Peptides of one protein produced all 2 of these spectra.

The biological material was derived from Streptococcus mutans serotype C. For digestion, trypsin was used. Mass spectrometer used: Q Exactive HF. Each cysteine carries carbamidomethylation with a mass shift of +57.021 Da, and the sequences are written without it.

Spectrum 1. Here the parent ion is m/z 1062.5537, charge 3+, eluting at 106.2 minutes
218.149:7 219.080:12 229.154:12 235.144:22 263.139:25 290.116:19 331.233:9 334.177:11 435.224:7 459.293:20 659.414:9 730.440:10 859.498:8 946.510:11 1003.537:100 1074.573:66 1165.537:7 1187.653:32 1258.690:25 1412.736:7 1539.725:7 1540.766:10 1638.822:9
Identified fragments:
1003.537 y10
1074.573 y11
1187.653 y12
1258.690 y13
263.139 b2
235.144 a2
459.293 y4
290.116 AAM(ox) internal
219.080 AM(ox) internal
946.510 y9
334.177 b3
730.440 y7
1638.822 b14
331.233 y3
659.414 y6
859.498 y8
435.224 b4
218.149 y2
1165.537 b10-H2O
ID: VYATYTQEQVDKIVAAM(ox)ALAGSEASLQLAK [0.99]

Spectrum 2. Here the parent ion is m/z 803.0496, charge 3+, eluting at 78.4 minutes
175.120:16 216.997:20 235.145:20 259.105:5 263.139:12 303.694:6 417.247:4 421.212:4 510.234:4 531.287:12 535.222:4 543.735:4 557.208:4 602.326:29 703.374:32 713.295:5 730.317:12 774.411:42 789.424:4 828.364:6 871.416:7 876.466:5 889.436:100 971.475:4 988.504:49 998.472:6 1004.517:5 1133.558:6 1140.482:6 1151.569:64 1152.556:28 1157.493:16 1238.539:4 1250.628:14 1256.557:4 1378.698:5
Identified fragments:
889.436 y8
1151.569 y10
988.504 y9
774.411 y7
703.374 y6
602.326 y5
235.145 VY-CO internal
175.120 y1
1157.493 b14
1250.628 y11
730.317 b8
531.287 y4
263.139 VY internal
871.416 y8-H2O
1140.482 b14-NH3
1133.558 y10-H2O
259.105 b3
1378.698 y13
713.295 b8-NH3
1256.557 b15
1238.539 b15-H2O
971.475 y9-NH3
557.208 b6-NH3
417.247 y3
ID: SGNPSMGVGAGNGAVYVDATANLER [0.99]

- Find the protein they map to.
  Aldehyde-alcohol dehydrogenase (adhE, A0AAX1K2M4).

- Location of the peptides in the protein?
  VYATYTQEQVDKIVAAMALAGSEASLQLAK (33-62), SGNPSMGVGAGNGAVYVDATANLER (216-240).

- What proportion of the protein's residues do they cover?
  Coverage: 55 of 889 residues, 6%.